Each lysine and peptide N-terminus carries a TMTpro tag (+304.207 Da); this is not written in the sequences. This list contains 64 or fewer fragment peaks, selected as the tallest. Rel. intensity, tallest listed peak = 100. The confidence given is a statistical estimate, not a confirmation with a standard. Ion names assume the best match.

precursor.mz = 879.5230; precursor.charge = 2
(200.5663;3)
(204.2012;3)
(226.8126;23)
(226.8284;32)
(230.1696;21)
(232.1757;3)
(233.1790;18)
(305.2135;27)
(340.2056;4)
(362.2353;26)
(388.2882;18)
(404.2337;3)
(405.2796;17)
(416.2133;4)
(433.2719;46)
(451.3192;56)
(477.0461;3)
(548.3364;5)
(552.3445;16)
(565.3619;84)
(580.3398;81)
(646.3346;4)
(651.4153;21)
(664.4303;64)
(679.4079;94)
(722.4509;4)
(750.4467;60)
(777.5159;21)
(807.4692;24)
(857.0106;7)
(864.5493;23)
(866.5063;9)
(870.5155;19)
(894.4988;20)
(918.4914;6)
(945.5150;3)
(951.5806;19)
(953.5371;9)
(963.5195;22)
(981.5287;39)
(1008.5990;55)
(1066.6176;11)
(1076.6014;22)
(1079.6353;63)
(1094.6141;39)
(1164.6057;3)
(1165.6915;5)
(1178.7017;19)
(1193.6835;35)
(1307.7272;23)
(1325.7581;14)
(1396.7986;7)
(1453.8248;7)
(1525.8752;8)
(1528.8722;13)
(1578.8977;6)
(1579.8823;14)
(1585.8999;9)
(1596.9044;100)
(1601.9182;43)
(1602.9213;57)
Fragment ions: 305.2135 = cleaved tag, 362.2353 = b1, 405.2796 = a2, 433.2719 = b2, 451.3192 = y1, 548.3364 = y2-NH3, 552.3445 = a3, 565.3619 = y2, 580.3398 = b3, 651.4153 = a4, 664.4303 = y3, 679.4079 = b4, 722.4509 = a5, 750.4467 = b5, 777.5159 = y4, 807.4692 = b6, 864.5493 = y5, 866.5063 = a7, 870.5155 = parent-H2O²⁺, 894.4988 = b7, 951.5806 = y6, 953.5371 = a8, 963.5195 = b8-H2O, 981.5287 = b8, 1008.5990 = y7, 1066.6176 = a9, 1076.6014 = b9-H2O, 1079.6353 = y8, 1094.6141 = b9, 1165.6915 = a10, 1178.7017 = y9, 1193.6835 = b10, 1307.7272 = b11, 1396.7986 = y11
First choice: GAFVAGSSIVNK, probability 99%
Molecular formula: C67[13C]14H134N16[15N]4O22
Calculated mass: 1757.0333 Da
Bonds covered: 11 of 11
Species: Bdellovibrio bacteriovorus
Order not shown by the fragments: none

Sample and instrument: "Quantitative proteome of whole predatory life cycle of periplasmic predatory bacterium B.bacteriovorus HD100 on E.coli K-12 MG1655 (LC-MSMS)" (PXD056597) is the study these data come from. The sample is from Bdellovibrio bacteriovorus HD100. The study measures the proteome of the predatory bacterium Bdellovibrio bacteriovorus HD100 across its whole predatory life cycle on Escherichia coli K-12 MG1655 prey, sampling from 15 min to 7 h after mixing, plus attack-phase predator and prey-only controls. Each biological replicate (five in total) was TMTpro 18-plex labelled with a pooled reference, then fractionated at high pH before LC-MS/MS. Experimental condition: strain: HD100 and K-12 MG1655; material: cell pellet; genotype: wild type; medium: Ca/HEPES buffer. Proteolysis was carried out with trypsin. Measurements were performed with Orbitrap Fusion Lumos as the instrument.